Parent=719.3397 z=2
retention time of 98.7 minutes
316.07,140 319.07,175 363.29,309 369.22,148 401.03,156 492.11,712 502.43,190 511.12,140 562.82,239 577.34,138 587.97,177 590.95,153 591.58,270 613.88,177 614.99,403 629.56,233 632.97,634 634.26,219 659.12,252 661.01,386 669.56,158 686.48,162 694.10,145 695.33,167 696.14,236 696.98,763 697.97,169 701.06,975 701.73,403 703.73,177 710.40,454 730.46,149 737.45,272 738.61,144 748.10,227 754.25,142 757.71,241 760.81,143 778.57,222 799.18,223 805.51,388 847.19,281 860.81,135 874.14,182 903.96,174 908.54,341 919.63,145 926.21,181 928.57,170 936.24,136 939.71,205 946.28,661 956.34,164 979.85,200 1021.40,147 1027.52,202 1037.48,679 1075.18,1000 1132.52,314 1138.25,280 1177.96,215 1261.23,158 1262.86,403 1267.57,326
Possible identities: {"GLETTMDVVEGMR": 0.99}
PTMs: none; Elemental formula: C58H100N16O22S2; Matched intensity: 28%; Bonds covered: 9 of 12; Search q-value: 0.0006; Protein match: Chaperonin GroEL (groL, A0ABQ0E6C8); Order not fixed by the main ion series: G1-L2, E3-T4, M12-R13
Fragment annotation: y(4) (492.11); y(9) (1037.48); b(9) (946.28); parent-H2O^2 (710.40); y(7) (805.51); y(11) (1267.57); b(11) (1132.52); y(3) (363.29); b(8) (847.19); b(7) (748.10); y(11)^2 (634.26); b(5) (502.43); b(4) (401.03); y(8) (936.24)

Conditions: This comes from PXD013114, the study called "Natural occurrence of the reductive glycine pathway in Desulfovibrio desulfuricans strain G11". The origin of the sample is Desulfovibrio falkowii. Tests whether Desulfovibrio desulfuricans strain G11 fixes CO2 through the reductive glycine pathway. Label-free proteomes of cells grown autotrophically (H2/CO2/sulphate) were compared with cells grown heterotrophically with added acetate (acetate/H2/CO2/sulphate), in biological replicates; only two heterotrophic runs are in this set. Experimental condition: strain: G11 (DSM 7057); material: cells; medium: heterotrophic (acetate/H2/CO2/sulphate); time: late exponential phase. Peptides were generated by digestion with trypsin. Mass spectrometer: LTQ Orbitrap. Fragmentation method: CID. MS2 resolution: low (0.5 m/z tolerance).